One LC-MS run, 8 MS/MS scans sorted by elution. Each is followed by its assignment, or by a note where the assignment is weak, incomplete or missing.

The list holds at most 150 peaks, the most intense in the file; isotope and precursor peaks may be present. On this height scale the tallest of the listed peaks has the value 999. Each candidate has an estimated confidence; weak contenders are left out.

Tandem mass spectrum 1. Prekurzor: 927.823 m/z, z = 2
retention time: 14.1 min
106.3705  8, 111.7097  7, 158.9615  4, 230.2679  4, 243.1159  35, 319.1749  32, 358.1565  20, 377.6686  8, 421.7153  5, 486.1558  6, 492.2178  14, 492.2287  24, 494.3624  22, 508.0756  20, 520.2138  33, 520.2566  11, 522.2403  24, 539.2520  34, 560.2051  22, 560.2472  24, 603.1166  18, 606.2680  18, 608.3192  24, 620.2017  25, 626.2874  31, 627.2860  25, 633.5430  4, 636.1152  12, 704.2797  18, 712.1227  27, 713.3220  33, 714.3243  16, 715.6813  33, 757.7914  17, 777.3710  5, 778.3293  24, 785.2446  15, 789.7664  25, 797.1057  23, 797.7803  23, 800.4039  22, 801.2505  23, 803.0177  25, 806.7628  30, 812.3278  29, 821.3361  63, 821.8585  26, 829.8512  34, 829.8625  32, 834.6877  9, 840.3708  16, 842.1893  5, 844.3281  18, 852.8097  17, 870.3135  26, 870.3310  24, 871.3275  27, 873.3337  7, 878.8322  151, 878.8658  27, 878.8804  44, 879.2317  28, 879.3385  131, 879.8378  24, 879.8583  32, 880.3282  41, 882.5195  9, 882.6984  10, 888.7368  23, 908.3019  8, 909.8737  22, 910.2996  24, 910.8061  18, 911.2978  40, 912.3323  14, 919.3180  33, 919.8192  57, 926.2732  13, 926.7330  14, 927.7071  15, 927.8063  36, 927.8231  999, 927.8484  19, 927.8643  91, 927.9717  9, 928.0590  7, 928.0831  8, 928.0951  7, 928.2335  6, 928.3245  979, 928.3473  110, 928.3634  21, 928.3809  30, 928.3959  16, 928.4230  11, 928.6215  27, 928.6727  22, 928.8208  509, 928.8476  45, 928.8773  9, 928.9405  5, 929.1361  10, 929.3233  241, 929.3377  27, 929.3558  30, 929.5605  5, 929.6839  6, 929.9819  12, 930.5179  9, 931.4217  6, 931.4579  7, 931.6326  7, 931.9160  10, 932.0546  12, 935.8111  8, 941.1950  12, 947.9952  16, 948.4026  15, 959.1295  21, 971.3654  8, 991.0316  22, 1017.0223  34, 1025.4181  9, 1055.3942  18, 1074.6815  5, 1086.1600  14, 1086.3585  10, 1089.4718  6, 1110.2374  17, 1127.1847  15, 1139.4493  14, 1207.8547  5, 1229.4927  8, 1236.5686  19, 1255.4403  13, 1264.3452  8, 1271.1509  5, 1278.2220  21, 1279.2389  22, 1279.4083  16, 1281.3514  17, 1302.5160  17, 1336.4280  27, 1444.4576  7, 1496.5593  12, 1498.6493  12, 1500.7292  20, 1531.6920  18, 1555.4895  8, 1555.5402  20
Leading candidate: NQGGY[+79.9663]GGSS[+79.9663]SSSSYGSGR - 20% / NQGGY[+79.9663]GGSSSS[+79.9663]SSYGSGR - 15% / NQGGY[+79.9663]GGSSS[+79.9663]SSSYGSGR - 10% / NQGGY[+79.9663]GGS[+79.9663]SSSSSYGSGR - 10% / another sequence or form - 45%
Positional isomers that this scan does not fully resolve.
Ion assignments, assuming the first: 319.1749 y(3), 522.2403 y(5)-NH3, 539.2520 y(5), 626.2874 y(6), 627.2860 y(6) isotope, 713.3220 y(7), 714.3243 y(7) isotope, 757.7914 y(16)-H3PO4++, 801.2505 b(8), 806.7628 y(16)++, 878.8322 precursor-H3PO4++, 919.3180 precursor-NH3++, 919.8192 precursor-NH3++ isotope, 927.8063 precursor++, 1255.4403 y(13), 1555.4895 y(15)

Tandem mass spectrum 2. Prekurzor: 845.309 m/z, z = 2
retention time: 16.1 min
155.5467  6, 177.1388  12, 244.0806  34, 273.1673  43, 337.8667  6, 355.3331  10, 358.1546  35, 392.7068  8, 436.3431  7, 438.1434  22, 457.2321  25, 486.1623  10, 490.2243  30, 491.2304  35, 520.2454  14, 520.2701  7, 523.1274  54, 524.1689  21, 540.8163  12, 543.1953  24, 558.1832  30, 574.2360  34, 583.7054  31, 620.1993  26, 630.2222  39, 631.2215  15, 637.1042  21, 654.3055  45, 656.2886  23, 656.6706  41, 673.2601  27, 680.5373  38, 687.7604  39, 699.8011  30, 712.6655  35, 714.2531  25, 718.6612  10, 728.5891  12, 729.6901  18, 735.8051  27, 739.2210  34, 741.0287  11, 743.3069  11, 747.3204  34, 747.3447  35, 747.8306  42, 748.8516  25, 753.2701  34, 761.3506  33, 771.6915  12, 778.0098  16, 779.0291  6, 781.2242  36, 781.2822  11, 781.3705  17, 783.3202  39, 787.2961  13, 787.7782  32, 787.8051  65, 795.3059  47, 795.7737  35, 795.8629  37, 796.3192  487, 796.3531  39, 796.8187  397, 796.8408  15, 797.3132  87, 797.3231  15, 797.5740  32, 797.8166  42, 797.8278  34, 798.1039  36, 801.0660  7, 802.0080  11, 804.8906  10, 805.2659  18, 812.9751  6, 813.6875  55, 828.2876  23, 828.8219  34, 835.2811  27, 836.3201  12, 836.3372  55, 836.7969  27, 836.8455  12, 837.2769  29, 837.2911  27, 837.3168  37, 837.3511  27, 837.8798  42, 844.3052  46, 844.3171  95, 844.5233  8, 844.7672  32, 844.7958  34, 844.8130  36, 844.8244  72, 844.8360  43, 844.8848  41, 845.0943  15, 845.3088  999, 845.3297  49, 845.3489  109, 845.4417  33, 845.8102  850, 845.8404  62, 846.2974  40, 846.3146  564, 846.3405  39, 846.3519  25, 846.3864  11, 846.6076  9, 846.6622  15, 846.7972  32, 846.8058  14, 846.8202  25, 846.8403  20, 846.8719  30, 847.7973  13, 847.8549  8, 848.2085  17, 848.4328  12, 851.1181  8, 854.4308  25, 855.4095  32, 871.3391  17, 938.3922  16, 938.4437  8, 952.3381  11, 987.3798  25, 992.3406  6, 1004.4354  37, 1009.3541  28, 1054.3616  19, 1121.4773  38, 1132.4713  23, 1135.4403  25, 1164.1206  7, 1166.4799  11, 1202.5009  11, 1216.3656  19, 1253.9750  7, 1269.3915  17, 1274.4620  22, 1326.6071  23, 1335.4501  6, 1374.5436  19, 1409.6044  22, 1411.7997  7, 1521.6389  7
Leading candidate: KY[+79.9663]ESDEDSLGSS[+79.9663]GR - 30% / KY[+79.9663]ESDEDSLGS[+79.9663]SGR - 25% / KYES[+79.9663]DEDSLGSS[+79.9663]GR - 20% / KYES[+79.9663]DEDSLGS[+79.9663]SGR - 15% / another sequence or form - 10%
Positional isomers that this scan does not fully resolve.
Ion assignments, assuming the first: 486.1623 y(4), 543.1953 y(5), 656.2886 y(6), 743.3069 y(7), 796.3192 precursor-H3PO4++, 796.8187 precursor-H3PO4++ isotope, 797.3132 precursor-H3PO4++ 2nd isotope, 797.3231 precursor-H3PO4++ 2nd isotope, 797.8166 precursor-H3PO4++ 3rd isotope, 836.7969 precursor-NH3++, 837.2911 precursor-NH3++ isotope, 845.3088 precursor++, 987.3798 y(9), 1004.4354 y(10)-H3PO4, 1274.4620 b(11)-NH3

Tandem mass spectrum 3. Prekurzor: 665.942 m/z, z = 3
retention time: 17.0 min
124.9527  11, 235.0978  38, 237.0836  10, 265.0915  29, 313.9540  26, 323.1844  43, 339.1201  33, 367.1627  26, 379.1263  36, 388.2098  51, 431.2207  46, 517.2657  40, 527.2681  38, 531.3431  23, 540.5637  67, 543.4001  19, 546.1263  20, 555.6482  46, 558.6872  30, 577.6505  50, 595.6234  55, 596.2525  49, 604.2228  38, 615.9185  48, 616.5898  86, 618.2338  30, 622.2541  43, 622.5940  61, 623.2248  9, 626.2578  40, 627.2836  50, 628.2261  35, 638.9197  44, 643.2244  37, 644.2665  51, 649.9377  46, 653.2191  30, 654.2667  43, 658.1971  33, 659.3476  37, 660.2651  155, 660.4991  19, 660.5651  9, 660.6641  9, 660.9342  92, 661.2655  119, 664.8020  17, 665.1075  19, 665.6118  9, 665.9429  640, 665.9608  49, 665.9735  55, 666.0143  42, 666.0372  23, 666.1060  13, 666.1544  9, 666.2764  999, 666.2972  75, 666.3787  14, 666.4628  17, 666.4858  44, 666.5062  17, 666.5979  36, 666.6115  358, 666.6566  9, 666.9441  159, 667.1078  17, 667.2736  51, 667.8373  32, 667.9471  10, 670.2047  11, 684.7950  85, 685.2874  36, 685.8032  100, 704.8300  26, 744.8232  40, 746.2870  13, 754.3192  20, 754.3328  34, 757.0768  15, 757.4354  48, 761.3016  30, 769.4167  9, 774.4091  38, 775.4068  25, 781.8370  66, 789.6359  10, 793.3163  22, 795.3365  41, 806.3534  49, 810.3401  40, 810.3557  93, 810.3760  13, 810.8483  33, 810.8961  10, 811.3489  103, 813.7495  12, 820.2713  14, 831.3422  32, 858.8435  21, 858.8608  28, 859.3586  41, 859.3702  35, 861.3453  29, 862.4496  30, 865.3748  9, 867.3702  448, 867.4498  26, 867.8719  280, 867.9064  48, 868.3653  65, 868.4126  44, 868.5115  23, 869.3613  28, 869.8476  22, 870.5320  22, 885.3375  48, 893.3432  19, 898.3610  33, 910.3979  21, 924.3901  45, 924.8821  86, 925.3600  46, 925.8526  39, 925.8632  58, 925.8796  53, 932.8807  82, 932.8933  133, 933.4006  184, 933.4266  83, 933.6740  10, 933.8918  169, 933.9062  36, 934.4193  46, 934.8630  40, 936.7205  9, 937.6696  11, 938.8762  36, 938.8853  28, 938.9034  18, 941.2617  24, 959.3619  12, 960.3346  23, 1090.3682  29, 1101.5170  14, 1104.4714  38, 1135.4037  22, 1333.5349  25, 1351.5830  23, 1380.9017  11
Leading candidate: MMNGGHYTY[+79.9663]SENRVEK - 85% / MMNGGHY[+79.9663]TYSENRVEK - 15%
Positional isomers that this scan does not fully resolve.
Backbone bonds with an ion: 10 of 15; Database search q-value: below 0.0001
Ion assignments, assuming the first: 235.0978 a(2), 323.1844 y(5)++, 431.2207 y(7)++, 540.5637 y(13)+++, 628.2261 b(6), 660.2651 precursor-NH3+++, 665.9429 precursor+++, 684.7950 y(10)++, 744.8232 y(11)-NH3++, 774.4091 y(6), 775.4068 y(6) isotope, 781.8370 y(12)++, 810.3401 y(13)++, 810.8483 y(13)++ isotope, 858.8608 y(14)-NH3++, 859.3586 y(14)-NH3++ isotope, 859.3702 y(14)-NH3++ isotope, 867.3702 y(14)++, 867.8719 y(14)++ isotope, 924.3901 y(15)-NH3++, 925.3600 b(15)++, 925.8632 b(15)++ isotope, 932.8933 y(15)++, 933.4006 y(15)++ isotope, 1104.4714 y(8), 1351.5830 y(10)-NH3

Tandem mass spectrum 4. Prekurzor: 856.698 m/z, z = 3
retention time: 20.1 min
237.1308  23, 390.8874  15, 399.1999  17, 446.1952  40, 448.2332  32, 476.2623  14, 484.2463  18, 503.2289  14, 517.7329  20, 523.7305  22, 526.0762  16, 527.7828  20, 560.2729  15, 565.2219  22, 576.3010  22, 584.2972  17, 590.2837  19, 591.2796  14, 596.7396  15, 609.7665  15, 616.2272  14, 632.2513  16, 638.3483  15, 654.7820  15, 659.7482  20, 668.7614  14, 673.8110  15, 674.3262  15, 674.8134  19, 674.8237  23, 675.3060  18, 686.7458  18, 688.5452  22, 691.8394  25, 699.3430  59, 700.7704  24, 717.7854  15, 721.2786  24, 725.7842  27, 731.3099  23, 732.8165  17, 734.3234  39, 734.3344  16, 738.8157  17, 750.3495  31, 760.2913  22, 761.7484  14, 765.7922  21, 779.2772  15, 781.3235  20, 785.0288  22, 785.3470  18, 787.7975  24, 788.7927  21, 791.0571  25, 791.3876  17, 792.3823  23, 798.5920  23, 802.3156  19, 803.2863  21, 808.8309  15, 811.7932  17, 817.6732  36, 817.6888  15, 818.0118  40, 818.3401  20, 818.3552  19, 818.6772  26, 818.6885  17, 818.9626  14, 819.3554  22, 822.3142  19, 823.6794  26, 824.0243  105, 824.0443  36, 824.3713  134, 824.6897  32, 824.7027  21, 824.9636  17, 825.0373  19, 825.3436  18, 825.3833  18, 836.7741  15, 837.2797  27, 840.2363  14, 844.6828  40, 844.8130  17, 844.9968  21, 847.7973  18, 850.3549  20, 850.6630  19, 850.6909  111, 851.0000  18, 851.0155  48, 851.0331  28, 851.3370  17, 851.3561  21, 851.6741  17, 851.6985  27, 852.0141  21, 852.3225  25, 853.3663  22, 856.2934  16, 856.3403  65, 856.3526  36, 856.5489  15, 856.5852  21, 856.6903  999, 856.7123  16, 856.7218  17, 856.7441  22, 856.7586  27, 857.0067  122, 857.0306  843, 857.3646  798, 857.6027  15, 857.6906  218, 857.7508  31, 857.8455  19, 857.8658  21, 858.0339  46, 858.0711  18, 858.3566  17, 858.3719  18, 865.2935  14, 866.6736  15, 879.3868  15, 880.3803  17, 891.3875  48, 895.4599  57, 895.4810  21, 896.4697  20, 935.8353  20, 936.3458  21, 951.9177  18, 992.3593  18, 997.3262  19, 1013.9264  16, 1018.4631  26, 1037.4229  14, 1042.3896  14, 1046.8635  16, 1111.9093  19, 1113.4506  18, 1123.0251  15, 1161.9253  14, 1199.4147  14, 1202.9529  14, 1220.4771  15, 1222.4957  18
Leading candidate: KPDGVKES[+79.9663]T[+79.9663]ESSNTTIEDEDVK - 10% / KPDGVKES[+79.9663]TES[+79.9663]SNTTIEDEDVK - 10% / KPDGVKEST[+79.9663]ES[+79.9663]SNTTIEDEDVK - 5% / KPDGVKESTESS[+79.9663]NTT[+79.9663]IEDEDVK - 5% / another sequence or form - 70%
Positional isomers that this scan does not fully resolve.
Ion assignments, assuming the first: 616.2272 b(10)++, 659.7482 b(11)++, 734.3234 y(6), 760.2913 b(13)++, 802.3156 b(14)-NH3++, 824.0243 precursor-H3PO4+++, 850.6909 precursor-H2O+++, 852.3225 b(15)-H2O++, 856.6903 precursor+++, 1161.9253 b(20)++, 1202.9529 b(21)-NH3++, 1220.4771 y(21)++

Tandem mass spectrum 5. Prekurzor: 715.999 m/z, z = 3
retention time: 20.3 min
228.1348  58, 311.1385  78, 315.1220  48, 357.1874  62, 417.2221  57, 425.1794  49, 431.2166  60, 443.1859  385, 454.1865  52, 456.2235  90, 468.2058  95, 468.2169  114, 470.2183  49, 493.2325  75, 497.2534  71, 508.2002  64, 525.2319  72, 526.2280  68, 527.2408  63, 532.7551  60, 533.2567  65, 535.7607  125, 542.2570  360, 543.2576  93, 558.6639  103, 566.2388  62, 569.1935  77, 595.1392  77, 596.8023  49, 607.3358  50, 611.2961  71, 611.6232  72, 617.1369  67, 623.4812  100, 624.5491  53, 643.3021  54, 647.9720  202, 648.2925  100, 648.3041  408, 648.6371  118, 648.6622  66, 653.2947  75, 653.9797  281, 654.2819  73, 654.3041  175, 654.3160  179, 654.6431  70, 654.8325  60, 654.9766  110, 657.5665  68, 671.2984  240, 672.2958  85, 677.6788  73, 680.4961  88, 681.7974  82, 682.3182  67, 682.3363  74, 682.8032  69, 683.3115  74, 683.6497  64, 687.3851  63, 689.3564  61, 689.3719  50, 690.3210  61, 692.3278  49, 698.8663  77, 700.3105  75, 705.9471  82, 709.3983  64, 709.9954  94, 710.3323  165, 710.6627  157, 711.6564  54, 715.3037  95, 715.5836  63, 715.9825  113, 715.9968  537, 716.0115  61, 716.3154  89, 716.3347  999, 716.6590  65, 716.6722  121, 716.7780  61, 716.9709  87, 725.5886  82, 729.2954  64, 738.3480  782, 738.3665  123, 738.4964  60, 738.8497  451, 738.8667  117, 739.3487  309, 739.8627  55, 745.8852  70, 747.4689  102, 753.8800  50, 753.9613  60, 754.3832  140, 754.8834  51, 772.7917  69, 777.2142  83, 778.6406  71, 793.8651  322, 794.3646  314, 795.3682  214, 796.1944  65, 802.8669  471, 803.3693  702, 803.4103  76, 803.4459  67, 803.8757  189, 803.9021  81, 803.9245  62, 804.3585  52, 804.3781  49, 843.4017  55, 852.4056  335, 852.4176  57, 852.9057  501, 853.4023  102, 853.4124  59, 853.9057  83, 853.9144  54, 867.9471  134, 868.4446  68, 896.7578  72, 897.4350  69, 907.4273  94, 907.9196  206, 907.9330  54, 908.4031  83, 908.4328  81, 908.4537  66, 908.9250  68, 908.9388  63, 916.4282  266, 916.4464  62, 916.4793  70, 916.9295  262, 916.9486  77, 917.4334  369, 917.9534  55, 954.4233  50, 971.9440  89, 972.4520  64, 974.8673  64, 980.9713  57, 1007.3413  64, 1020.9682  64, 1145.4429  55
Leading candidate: DAQQVEPEGQEKPS[+79.9663]PATVR - 85% / DAQQVEPEGQEKPSPAT[+79.9663]VR - 5%
Positional isomers that this scan does not fully resolve.
Backbone bonds with an ion: 8 of 18
Ion assignments, assuming the first: 425.1794 b(4)-H2O, 443.1859 b(4), 525.2319 b(5)-NH3, 532.7551 y(9)++, 533.2567 y(9)++ isotope, 542.2570 b(5), 543.2576 b(5) isotope, 643.3021 a(6), 653.2947 b(6)-H2O, 653.9797 y(17)+++, 654.2819 b(6)-NH3, 654.3160 y(17)+++ isotope, 671.2984 b(6), 672.2958 b(6) isotope, 689.3564 y(13)-H3PO4++, 709.3983 y(7)-H3PO4, 709.9954 precursor-H2O+++, 710.3323 y(6), 715.9968 precursor+++, 716.3347 precursor+++ isotope, 716.6722 precursor+++ 2nd isotope, 738.3480 y(13)++, 738.8497 y(13)++ isotope, 739.3487 y(13)++ 2nd isotope, 753.8800 y(14)-H3PO4++, 793.8651 y(14)-H2O++, 794.3646 y(14)-H2O++ isotope, 802.8669 y(14)++, 803.3693 y(14)++ isotope, 803.4103 y(15)-H3PO4++, 803.8757 y(14)++ 2nd isotope, 843.4017 y(15)-H2O++, 852.4056 y(15)++, 852.9057 y(15)++ isotope, 853.4023 y(15)++ 2nd isotope, 853.4124 y(15)++ 2nd isotope, 853.9057 y(15)++ 3rd isotope, 853.9144 y(15)++ 3rd isotope, 907.4273 y(16)-H2O++, 907.9196 y(16)-NH3++, 907.9330 y(16)-H2O++ isotope, 908.4328 y(16)-H2O++ 2nd isotope, 908.9388 y(16)-H2O++ 3rd isotope, 916.4282 y(16)++, 916.9295 y(16)++ isotope, 917.4334 y(16)++ 2nd isotope, 954.4233 b(9), 971.9440 y(17)-NH3++, 972.4520 y(17)-NH3++ isotope

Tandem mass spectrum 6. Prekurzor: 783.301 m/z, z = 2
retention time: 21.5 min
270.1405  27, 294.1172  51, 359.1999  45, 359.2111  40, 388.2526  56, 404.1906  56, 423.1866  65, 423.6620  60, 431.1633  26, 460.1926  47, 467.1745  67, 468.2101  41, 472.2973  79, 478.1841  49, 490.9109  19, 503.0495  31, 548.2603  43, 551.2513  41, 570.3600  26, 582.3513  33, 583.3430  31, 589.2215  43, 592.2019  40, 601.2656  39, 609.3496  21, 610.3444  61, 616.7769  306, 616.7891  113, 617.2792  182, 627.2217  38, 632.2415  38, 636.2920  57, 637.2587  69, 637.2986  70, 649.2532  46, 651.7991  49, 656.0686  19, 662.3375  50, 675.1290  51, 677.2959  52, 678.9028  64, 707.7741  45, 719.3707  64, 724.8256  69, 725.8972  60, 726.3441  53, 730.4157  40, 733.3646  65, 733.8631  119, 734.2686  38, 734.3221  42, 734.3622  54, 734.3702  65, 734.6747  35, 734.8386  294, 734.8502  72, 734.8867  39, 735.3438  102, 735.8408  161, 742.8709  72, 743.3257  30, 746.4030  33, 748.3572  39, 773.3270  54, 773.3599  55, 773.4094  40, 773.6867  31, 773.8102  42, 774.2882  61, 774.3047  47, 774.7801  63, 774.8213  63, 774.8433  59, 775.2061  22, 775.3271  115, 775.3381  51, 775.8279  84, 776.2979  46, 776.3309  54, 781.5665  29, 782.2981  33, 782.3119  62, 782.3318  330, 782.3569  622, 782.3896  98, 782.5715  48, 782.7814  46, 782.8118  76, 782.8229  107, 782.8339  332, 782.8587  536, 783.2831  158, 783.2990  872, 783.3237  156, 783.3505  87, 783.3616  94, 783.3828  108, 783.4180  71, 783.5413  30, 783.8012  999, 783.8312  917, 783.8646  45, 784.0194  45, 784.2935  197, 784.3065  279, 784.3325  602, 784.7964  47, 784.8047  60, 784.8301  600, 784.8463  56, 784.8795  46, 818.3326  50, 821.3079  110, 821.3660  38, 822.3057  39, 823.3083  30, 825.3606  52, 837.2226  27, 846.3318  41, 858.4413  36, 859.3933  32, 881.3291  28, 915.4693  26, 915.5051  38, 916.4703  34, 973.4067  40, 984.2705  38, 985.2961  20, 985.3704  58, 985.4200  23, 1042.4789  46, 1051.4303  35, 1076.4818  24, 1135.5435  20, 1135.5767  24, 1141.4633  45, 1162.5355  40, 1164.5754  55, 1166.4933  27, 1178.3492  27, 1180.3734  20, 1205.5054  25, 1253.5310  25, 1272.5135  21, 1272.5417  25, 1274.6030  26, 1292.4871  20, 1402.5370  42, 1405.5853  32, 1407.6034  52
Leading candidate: C[+57.0215]Y[+79.9663]SC[+57.0215]GEFGHIQK - 90%
Backbone bonds with an ion: 6 of 11; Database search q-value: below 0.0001
Ion assignments: 388.2526 y(3), 734.3221 precursor-H3PO4++, 774.2882 precursor-H2O++, 774.7801 precursor-NH3++, 783.2990 precursor++, 858.4413 y(7), 915.4693 y(8), 984.2705 b(7), 1162.5355 y(10), 1178.3492 b(9), 1405.5853 y(11)

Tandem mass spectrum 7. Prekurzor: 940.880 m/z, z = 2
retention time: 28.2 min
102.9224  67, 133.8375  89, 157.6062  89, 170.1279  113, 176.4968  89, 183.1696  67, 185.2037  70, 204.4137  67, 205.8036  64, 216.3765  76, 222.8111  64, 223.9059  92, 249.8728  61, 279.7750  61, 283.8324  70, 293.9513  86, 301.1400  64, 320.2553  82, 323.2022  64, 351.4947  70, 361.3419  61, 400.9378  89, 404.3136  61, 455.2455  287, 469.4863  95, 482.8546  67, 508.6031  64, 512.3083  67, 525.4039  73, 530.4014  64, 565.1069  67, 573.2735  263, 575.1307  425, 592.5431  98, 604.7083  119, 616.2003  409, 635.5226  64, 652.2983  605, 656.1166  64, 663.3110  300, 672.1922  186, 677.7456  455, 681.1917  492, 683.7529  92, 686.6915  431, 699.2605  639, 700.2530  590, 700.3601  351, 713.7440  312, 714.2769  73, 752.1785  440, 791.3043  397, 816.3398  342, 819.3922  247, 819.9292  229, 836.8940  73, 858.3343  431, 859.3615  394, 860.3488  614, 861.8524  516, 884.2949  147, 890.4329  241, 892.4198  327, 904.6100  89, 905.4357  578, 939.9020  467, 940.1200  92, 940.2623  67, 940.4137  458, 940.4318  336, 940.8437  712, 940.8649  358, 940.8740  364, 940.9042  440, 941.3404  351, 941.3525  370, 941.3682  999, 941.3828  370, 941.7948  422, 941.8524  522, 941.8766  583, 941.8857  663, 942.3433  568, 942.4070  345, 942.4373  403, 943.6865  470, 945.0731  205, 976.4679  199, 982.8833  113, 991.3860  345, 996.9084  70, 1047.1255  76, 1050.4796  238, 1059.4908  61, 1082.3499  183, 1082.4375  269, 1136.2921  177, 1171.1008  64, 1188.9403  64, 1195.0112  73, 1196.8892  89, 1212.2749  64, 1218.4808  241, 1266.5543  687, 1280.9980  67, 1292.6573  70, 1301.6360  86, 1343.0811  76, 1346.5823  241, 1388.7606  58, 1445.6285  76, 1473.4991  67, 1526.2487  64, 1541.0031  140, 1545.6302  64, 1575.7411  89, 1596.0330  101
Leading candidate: SAVDY[+79.9663]NTC[+57.0215]AGVWSQDK - 90%
Backbone bonds with an ion: 6 of 15
Ion assignments: 616.2003 b(5), 663.3110 y(5), 819.3922 y(7), 861.8524 y(14)++, 890.4329 y(8), 940.8740 precursor++, 1050.4796 y(9)

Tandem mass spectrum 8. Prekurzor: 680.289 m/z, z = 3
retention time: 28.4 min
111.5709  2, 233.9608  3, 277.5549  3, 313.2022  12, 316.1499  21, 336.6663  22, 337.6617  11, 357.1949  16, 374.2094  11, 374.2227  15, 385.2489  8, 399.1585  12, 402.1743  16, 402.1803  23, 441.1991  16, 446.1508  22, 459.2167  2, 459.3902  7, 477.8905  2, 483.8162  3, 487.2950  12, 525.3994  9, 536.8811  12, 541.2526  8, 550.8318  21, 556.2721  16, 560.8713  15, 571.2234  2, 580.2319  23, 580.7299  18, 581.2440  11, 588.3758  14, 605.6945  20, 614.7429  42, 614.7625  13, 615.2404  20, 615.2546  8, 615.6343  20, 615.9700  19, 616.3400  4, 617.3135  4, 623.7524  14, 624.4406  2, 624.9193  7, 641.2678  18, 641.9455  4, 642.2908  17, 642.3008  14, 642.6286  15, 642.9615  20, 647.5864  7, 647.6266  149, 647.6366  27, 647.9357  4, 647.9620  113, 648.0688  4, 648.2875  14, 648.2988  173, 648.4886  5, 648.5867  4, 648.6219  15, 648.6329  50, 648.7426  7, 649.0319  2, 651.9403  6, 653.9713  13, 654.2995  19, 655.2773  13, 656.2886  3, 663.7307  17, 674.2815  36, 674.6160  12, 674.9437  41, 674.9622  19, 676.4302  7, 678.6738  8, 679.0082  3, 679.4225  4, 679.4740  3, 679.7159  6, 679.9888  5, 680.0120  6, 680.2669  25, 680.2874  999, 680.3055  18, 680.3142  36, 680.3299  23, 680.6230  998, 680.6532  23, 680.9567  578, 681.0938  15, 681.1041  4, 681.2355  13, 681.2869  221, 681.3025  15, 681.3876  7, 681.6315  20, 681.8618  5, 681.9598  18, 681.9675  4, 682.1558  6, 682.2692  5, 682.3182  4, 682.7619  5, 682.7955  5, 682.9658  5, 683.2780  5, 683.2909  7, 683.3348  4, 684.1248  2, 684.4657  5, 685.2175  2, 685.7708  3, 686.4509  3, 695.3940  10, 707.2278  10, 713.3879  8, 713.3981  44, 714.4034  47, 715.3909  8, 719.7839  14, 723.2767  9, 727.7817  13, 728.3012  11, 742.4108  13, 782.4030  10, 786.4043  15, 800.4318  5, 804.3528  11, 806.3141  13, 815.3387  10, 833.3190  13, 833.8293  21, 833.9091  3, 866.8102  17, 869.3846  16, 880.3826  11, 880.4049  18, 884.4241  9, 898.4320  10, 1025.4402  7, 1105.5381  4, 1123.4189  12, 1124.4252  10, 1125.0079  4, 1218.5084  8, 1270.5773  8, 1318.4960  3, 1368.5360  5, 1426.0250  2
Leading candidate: RRDEDMLY[+79.9663]S[+79.9663]PELAQR - 99%
Backbone bonds with an ion: 9 of 14; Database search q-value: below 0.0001
Ion assignments: 313.2022 b(2), 357.1949 y(6)++, 374.2094 y(3), 402.1743 b(6)++, 487.2950 y(4), 571.2234 b(8)-H2O++, 580.2319 b(8)++, 580.7299 b(8)++ isotope, 614.7429 b(9)-H3PO4++, 615.2404 b(9)-H3PO4++ isotope, 616.3400 y(5), 647.6266 precursor-H3PO4+++, 647.9620 precursor-H3PO4+++ isotope, 648.2988 precursor-H3PO4+++ 2nd isotope, 654.2995 b(5)-H2O, 655.2773 b(5)-NH3, 663.7307 b(9)++, 674.2815 precursor-H2O+++, 674.6160 precursor-H2O+++ isotope, 680.2874 precursor+++, 695.3940 y(6)-H2O, 713.3981 y(6), 727.7817 b(11)-H3PO4++, 782.4030 y(7)-H3PO4, 806.3141 y(12)++, 833.3190 b(12)++, 880.3826 y(7), 898.4320 b(7)-H2O, 1025.4402 y(8)-H3PO4, 1123.4189 y(8), 1124.4252 y(8) isotope, 1218.5084 y(9)-H2O

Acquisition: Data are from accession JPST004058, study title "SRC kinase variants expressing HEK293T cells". The sample originates from Homo sapiens. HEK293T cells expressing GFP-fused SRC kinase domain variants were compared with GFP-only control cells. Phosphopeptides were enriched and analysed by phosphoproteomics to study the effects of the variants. Proteolytic enzyme: trypsin.